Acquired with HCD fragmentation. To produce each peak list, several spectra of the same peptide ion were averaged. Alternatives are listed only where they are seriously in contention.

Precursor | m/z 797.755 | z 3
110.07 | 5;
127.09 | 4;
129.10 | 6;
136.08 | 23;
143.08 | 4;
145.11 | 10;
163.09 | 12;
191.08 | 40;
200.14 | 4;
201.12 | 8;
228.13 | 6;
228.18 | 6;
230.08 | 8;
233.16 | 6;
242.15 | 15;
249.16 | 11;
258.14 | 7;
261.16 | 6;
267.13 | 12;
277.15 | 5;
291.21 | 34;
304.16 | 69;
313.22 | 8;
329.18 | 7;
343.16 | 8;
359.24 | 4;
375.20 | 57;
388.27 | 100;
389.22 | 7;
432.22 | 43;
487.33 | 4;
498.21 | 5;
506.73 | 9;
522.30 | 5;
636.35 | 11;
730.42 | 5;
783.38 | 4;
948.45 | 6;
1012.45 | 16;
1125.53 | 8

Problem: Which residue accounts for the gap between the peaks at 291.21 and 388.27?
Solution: A gap of 97.06 fits proline (P), residue mass 97.05.

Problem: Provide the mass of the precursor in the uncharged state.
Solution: Taking the proton mass 1.00728 off the m/z and then multiplying by 3 gives 2390.243 Da.

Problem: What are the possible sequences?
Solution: (itraq4)-ITYNM(ox)NDLFLYIDNIPK(itraq4) (almost certain)

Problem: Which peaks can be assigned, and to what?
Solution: 136.08 = Imm-Y | 145.11 = whole tag | 291.21 = y1 | 343.16 = NDL internal | 359.24 = b2 | 388.27 = y2 | 522.30 = b3 | 636.35 = b4 | 730.42 = y5 | 783.38 = b5 | 948.45 = b7-CH4SO | 1012.45 = b7 | 1125.53 = b8

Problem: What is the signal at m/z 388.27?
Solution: Ion: y2. m/z: 388.27. Corresponds to the last 2 residues (PK), charge 1+.

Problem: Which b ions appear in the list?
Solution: b2, b3, b4, b5, b7 and b8.